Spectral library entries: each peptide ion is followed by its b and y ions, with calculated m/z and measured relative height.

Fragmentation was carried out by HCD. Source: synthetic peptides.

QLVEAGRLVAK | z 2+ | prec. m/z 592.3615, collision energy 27
147.113: 28 y1;
218.150: 35 y2;
242.150: 47 b2;
317.218: 4 y3;
341.218: 22 b3;
422.256: 5 y8²⁺;
430.302: 5 y4;
434.256: 5 b8²⁺;
470.261: 6 b4;
471.790: 16 y9²⁺;
483.790: 5 b9²⁺;
519.309: 11 b10²⁺;
528.332: 9 y10²⁺;
643.425: 24 y6;
714.462: 39 y7;
843.505: 64 y8;
942.573: 100 y9;
966.573: 26 b9;
1037.610: 23 b10

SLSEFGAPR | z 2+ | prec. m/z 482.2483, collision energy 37
175.119: 9 y1;
201.123: 31 b2;
272.172: 16 y2;
274.153: 2 y5²⁺;
288.155: 4 b3;
343.209: 6 y3;
400.230: 48 y4;
417.198: 1 b4;
547.299: 72 y5;
676.341: 20 y6;
763.373: 100 y7;
876.457: 1 y8

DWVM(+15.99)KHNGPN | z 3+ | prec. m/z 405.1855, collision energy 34
133.061: 68 y1;
230.114: 47 y2;
287.135: 16 y3;
302.114: 77 b2;
401.178: 14 y4;
407.187: 46 y7²⁺;
407.189: 46 b6²⁺;
456.721: 100 y8²⁺;
464.211: 8 b7²⁺;
492.721: 24 b8²⁺;
538.237: 11 y5;
541.248: 7 b9²⁺;
666.332: 25 y6;
813.367: 8 y7;
813.371: 8 b6

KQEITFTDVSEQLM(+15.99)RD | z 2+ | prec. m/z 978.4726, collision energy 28
257.161: 59 b2;
386.203: 47 b3;
600.335: 50 b5;
678.324: 45 y5;
747.404: 63 b6;
894.399: 95 y7;
911.954: 100 b15²⁺;
963.478: 67 b8;
993.467: 94 y8;
1108.494: 79 y9;
1209.542: 70 y10;
1356.610: 62 y11;
1457.658: 63 y12

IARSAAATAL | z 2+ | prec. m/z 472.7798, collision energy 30
132.102: 55 y1;
185.128: 5 b2;
203.139: 52 y2;
285.672: 2 b6²⁺;
304.187: 5 y3;
321.190: 3 b7²⁺;
341.230: 4 b3;
371.714: 14 b8²⁺;
407.233: 5 b9²⁺;
428.262: 1 b4;
499.299: 7 b5;
570.336: 32 b6;
641.373: 75 b7;
742.421: 100 b8;
760.431: 2 y8;
813.458: 74 b9;
831.468: 4 y9

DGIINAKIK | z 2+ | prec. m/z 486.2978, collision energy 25
147.113: 13 y1;
173.056: 6 b2;
260.197: 7 y2;
286.140: 59 b3;
287.190: 1 y5²⁺;
343.732: 15 y6²⁺;
388.292: 5 y3;
399.224: 6 b4;
400.274: 19 y7²⁺;
428.784: 43 y8²⁺;
459.329: 11 y4;
513.267: 1 b5;
573.372: 59 y5;
584.304: 3 b6;
686.456: 100 y6;
712.399: 2 b7;
799.540: 3 y7;
825.483: 7 b8;
856.561: 1 y8